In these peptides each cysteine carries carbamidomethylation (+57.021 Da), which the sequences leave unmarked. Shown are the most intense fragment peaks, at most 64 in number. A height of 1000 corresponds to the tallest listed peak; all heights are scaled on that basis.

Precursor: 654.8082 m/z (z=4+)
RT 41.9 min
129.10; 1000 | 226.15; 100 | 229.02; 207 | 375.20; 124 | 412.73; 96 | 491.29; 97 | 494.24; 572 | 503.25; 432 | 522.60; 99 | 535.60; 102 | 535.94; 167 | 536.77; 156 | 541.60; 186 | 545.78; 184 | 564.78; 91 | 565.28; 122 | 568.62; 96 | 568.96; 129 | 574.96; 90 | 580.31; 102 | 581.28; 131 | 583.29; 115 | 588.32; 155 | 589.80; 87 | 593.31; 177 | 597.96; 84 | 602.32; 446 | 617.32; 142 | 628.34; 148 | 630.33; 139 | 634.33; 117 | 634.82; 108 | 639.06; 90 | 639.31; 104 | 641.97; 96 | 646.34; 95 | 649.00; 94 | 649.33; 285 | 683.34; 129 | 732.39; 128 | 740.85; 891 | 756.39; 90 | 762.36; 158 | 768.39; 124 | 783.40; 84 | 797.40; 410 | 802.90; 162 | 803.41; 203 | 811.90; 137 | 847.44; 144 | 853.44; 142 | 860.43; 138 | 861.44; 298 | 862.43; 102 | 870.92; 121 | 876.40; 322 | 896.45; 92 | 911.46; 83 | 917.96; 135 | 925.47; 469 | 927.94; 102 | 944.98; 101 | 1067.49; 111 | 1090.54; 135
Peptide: KRIDDGHRLCNDLM(ox)NCVQERA, 0.90
Modifications: oxidation on M14
Elemental formula: C103H174N38O36S3
Calculated monoisotopic mass: 2615.2115 Da
Mass error: -3.0 ppm
Matched intensity: 34%
Cleavages seen: 9 of 20
Protein's organism: Homo sapiens
Annotated peaks: 375.20 is y(3) | 503.25 is y(4) | 602.32 is y(5) | 762.36 is y(6) | 876.40 is y(7) | 628.34 is b(5) | 683.34 is b(11)²⁺ | 740.85 is b(12)²⁺ | 494.24 is b(12)³⁺ | 797.40 is b(13)²⁺ | 870.92 is b(14)²⁺ | 927.94 is b(15)²⁺ | 617.32 is b(10)-H2O²⁺

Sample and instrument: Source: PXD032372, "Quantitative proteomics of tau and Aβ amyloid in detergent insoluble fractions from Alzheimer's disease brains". The analysed material came from Homo sapiens. Experimental condition: material: frontal cortex; clinical group: Alzheimer's disease. The sample was digested using Lys-N. Recorded with HCD fragmentation (instrument: Orbitrap Eclipse).